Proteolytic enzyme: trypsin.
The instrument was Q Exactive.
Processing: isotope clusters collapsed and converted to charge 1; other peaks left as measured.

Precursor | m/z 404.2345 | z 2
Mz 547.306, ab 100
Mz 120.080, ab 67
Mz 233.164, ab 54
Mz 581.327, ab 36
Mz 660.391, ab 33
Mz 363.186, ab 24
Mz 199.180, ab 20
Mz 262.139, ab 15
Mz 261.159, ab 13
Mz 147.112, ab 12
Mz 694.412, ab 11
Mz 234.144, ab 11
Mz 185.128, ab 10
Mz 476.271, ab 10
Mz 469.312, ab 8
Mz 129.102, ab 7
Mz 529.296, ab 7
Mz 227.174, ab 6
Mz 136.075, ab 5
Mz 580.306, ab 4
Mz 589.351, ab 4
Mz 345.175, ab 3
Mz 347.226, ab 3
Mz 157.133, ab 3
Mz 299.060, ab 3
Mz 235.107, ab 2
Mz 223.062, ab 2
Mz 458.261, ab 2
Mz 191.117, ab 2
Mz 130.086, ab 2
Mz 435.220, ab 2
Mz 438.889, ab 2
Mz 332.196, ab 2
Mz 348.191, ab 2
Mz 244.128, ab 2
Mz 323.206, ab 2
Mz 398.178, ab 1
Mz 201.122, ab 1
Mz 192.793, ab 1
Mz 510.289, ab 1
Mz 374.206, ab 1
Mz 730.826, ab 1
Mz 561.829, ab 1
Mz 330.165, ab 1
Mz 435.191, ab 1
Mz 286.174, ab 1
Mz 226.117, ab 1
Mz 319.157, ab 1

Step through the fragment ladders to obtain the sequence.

At charge 2+, a precursor m/z of 404.2345 gives a neutral mass of 806.454 Da.

Here is the y series, read from the C-terminus and starting from water plus a proton (19.018):
y1 147.112: +128.094 = K
y2 262.139: +115.027 = D
y3 363.186: +101.047 = T
y4 476.271: +113.085 = L/I
y5 547.306: +71.035 = A
y6 660.391: +113.085 = L/I
The whole peptide (MH+) lies 147.07 above the last y ion, matching F

b-ion series, N-terminus onward, starting at 1.007 (a proton):
b2 261.159: +260.152 = a gap that fits F + L/I (order open)
b3 332.196: +71.037 = A

Answer: the peptide is FLALTDK, with calculated mass 806.454 Da. Note that the steps do not separate L from I.

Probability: 99%
Ion assignments:
F immonium 120.080
y1-H2O 129.102
y1-NH3 130.086
y1 147.112
internal-LA-CO 157.133
internal-LA 185.128
a2 233.164
y2-H2O 244.128
b2 261.159
y2 262.139
internal-ALT 286.174
internal-LTD 330.165
b3 332.196
y3-H2O 345.175
y3 363.186
y4-H2O 458.261
y4 476.271
y5-H2O 529.296
y5 547.306
y6 660.391